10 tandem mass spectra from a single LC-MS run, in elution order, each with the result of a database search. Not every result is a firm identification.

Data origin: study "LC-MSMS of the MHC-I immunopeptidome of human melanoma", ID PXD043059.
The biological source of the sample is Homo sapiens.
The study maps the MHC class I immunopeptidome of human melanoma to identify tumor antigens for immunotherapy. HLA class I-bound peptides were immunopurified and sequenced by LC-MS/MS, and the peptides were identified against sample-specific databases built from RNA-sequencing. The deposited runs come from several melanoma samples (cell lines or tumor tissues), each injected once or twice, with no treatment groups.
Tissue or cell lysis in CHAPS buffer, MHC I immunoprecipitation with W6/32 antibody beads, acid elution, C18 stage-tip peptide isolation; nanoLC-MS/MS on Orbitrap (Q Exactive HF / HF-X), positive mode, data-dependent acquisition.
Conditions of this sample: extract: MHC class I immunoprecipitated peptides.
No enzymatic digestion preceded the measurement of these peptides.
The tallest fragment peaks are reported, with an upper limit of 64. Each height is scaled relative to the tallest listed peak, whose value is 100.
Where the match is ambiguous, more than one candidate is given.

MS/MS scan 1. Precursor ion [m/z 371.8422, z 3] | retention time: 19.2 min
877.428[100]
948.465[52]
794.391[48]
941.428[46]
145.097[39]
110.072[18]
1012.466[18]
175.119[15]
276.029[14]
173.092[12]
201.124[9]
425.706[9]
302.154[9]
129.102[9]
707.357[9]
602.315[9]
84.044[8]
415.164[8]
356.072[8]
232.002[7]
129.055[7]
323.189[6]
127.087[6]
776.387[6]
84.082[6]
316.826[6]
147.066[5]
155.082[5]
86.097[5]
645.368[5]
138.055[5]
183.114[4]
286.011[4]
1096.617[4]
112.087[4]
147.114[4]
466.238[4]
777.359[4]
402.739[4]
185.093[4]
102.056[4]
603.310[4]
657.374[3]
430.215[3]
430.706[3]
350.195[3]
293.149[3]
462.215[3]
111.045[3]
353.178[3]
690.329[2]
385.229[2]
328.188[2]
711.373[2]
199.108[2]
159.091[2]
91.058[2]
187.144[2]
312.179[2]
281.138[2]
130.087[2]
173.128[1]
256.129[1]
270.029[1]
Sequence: no peptide assigned

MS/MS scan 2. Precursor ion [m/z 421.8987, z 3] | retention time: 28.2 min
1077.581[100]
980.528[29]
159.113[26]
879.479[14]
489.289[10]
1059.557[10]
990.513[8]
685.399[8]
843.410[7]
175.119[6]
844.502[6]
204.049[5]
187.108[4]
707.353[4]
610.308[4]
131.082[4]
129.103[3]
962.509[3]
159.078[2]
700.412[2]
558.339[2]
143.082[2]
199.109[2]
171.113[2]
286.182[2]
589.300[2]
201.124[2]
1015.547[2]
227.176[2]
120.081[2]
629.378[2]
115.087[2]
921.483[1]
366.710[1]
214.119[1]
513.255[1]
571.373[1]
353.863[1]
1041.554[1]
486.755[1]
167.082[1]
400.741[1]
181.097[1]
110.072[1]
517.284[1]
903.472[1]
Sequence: SVPTFKDGTRR
Reliability: 95%
Also possible: none in contention
Monoisotopic mass: 1262.6731 Da | Precursor mass error: +0.9 ppm | Species: Homo sapiens | Order not fixed by the main ion series: S1-V2, K6-D7, G8-R10
Ion assignments: 120.081: imm F, 131.082: internal-GT-CO, 159.078: internal-GT, 159.113: a2, 171.113: internal-PT-CO, 175.119: y1, 181.097: internal-PT-H2O, 187.108: b2, 199.109: internal-PT, 366.710: y6²⁺, 489.289: y4, 589.300: internal-PTFKD, 879.479: y7, 980.528: y8, 1077.581: y9
Likely interfering peptide: AAAAAALQR (2+, m/z 421.75): 143.082: b2, 214.119: b3, 558.339: y5, 629.378: y6, 700.412: y7

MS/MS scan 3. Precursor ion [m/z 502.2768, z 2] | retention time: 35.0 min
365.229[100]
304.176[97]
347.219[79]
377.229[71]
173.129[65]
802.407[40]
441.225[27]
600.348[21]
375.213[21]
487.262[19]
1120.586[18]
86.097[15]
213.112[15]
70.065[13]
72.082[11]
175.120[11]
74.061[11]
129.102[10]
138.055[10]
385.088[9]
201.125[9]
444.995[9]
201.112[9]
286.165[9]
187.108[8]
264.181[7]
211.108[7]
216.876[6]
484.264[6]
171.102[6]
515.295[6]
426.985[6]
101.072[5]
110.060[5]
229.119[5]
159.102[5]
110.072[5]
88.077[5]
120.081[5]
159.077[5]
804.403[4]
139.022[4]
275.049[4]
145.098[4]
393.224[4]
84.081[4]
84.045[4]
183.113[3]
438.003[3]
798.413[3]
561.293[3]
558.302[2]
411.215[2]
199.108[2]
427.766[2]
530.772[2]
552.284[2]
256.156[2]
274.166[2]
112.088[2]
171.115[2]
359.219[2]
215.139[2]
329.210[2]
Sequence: RFAAATPNR
Reliability: 30%
Also possible: none in contention
Ion assignments: 70.065: imm P, 74.061: imm T, 112.088: imm R-NH3, 120.081: imm F, 175.120: y1, 286.165: b2-H2O, 304.176: b2, 347.219: a3, 375.213: b3, 487.262: y4, 558.302: y5

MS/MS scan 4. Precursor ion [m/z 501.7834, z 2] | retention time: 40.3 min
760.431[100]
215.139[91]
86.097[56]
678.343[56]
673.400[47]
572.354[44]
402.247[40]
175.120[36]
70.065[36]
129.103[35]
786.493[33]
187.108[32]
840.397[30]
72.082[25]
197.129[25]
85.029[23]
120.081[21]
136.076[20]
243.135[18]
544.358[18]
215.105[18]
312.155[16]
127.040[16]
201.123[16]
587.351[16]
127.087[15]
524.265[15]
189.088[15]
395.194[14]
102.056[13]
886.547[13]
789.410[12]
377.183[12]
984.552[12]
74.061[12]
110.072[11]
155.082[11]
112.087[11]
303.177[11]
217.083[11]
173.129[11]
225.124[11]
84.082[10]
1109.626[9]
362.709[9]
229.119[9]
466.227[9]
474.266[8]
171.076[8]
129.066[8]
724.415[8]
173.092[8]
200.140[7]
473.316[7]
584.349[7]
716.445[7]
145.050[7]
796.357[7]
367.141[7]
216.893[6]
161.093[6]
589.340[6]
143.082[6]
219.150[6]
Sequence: EISTAVVQR
Reliability: 90%
Also possible: none in contention
Monoisotopic mass: 1001.5506 Da | Precursor mass error: +1.7 ppm | Species: Homo sapiens | Order not fixed by the main ion series: E1-I2, A5-V6
Ion assignments: 72.082: imm V, 74.061: imm T, 86.097: imm L/I, 102.056: a1, 112.087: imm R-NH3, 155.082: internal-TA-H2O, 161.093: internal-ST-CO, 171.076: internal-ST-H2O, 173.092: internal-TA, 173.129: internal-IS-CO, 175.120: y1, 189.088: internal-ST, 201.123: internal-IS, 215.139: a2, 225.124: b2-H2O, 243.135: b2, 303.177: y2, 312.155: b3-H2O, 402.247: y3, 572.354: y5, 673.400: y6, 760.431: y7

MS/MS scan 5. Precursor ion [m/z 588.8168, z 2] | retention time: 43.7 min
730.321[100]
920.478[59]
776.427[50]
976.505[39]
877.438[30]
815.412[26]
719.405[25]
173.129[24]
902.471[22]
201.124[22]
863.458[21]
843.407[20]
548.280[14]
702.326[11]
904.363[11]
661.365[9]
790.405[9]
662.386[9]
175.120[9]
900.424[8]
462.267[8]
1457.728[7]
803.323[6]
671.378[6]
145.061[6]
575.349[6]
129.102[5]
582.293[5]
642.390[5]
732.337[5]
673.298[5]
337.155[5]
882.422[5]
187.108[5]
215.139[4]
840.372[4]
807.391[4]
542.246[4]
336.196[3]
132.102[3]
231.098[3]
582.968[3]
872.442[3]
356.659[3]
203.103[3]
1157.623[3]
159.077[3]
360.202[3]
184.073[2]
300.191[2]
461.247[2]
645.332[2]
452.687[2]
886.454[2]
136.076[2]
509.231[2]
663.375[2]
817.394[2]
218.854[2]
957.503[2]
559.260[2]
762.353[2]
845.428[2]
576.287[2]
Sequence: TVVSEISTGQR
Reliability: 99%
Also possible: none in contention
Monoisotopic mass: 1175.6146 Da | Precursor mass error: +3.8 ppm | Species: Homo sapiens | Order not fixed by the main ion series: T1-V2, G9-Q10
Ion assignments: 173.129: a2, 175.120: y1, 201.124: b2, 300.191: b3, 360.202: y3, 461.247: y4, 548.280: y5, 661.365: y6, 790.405: y7, 877.438: y8, 976.505: y9

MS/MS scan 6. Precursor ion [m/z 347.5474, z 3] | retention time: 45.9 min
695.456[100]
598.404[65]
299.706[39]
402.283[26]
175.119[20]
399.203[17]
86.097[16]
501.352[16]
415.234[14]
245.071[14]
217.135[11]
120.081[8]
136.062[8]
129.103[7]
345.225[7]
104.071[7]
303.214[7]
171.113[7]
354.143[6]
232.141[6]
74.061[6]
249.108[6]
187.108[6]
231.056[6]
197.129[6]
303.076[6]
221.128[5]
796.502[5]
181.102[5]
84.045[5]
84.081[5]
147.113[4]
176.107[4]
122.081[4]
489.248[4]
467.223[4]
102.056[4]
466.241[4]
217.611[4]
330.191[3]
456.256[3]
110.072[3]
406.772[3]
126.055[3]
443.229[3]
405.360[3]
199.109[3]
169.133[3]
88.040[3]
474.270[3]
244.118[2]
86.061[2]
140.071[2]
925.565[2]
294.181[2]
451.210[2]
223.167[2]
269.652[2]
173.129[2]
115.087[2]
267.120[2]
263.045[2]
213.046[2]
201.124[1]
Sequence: PFTPPVVKR
Reliability: 98%
Also possible: none in contention
Monoisotopic mass: 1039.6179 Da | Precursor mass error: +2.4 ppm | Species: Homo sapiens | Order not fixed by the main ion series: P1-F2
Ion assignments: 74.061: imm T, 84.081: imm K-NH3, 120.081: imm F, 169.133: internal-PV-CO, 171.113: internal-TP-CO, 175.119: y1, 197.129: internal-PV, 199.109: internal-TP, 217.135: a2, 294.181: internal-PPV, 299.706: y5²⁺, 303.214: y2, 402.283: y3, 415.234: a4, 443.229: b4, 501.352: y4, 598.404: y5, 695.456: y6, 796.502: y7, 925.565: y8-H2O

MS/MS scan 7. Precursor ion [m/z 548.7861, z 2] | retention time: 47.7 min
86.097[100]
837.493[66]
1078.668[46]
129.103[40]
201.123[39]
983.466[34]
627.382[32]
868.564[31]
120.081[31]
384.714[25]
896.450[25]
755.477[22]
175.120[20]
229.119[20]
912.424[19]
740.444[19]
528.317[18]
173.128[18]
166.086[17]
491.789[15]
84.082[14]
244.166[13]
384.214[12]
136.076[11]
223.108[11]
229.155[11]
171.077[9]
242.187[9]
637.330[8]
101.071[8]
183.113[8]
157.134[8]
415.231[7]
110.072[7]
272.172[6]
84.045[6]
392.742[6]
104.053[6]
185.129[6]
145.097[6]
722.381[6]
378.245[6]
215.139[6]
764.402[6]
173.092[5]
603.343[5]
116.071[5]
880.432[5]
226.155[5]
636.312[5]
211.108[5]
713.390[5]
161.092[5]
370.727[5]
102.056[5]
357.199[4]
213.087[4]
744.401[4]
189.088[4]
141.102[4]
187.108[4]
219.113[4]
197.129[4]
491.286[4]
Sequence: ISSSKGSLGGGF
Reliability: 80%
Also possible: none in contention
Ion assignments: 84.082: imm K-NH3, 86.097: imm L/I, 120.081: imm F, 166.086: y1, 173.128: a2, 183.113: b2-H2O, 201.123: b2, 223.108: y2, 722.381: y8, 896.450: y10
Likely interfering peptide: EVLKVLGNPK (2+, m/z 548.84): 229.119: b2, 244.166: y2, 415.231: y4, 528.317: y5, 627.382: y6, 755.477: y7, 868.564: y8

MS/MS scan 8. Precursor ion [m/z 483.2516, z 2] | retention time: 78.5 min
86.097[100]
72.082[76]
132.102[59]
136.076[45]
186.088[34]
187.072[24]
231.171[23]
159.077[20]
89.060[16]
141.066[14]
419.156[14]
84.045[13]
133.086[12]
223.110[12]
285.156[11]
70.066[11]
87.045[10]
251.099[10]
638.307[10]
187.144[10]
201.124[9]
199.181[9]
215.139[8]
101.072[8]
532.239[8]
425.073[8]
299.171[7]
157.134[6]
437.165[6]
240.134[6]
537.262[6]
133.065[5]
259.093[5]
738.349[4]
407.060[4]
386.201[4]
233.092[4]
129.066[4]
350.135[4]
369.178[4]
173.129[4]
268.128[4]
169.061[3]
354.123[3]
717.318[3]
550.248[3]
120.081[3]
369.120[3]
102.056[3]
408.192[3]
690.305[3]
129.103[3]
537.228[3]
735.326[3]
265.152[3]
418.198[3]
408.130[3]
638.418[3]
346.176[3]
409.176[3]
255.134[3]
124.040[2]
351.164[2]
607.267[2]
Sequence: GEYSIGQVL
Reliability: 90%
Also possible: none in contention
Monoisotopic mass: 964.4866 Da | Precursor mass error: +2.2 ppm | Species: Homo sapiens | Order not fixed by the main ion series: G1-E2
Ion assignments: 72.082: imm V, 84.045: imm E-H2O, 86.097: imm L/I, 101.072: imm Q, 102.056: imm E, 132.102: y1, 136.076: imm Y, 159.077: a2, 169.061: b2-H2O, 173.129: internal-SI-CO, 186.088: internal-GQ, 187.072: b2, 201.124: internal-SI, 231.171: y2, 285.156: internal-GQV, 299.171: internal-IGQ, 350.135: b3, 386.201: internal-SIGQ, 419.156: b4-H2O, 437.165: b4, 532.239: b5-H2O, 550.248: b5, 607.267: b6, 717.318: b7-H2O, 735.326: b7

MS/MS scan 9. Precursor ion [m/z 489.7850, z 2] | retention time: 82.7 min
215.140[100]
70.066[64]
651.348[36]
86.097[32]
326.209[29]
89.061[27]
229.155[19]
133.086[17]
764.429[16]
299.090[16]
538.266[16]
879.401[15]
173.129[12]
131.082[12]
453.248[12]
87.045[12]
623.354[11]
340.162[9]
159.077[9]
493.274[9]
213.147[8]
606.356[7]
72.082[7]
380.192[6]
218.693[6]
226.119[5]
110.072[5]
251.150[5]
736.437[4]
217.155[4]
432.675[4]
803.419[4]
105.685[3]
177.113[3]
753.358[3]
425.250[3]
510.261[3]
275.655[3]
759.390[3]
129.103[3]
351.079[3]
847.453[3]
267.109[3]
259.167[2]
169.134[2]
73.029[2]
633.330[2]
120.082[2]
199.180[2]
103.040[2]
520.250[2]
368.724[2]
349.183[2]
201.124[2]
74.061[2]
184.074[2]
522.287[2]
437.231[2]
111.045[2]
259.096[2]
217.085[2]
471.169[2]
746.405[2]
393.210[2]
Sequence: unidentified

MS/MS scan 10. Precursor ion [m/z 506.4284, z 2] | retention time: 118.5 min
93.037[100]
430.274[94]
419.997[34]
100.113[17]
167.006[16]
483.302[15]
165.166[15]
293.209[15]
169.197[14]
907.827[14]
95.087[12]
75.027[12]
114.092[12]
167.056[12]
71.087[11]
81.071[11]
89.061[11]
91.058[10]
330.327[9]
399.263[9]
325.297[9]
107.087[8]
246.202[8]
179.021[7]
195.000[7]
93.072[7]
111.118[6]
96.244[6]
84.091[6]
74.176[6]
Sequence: no peptide assigned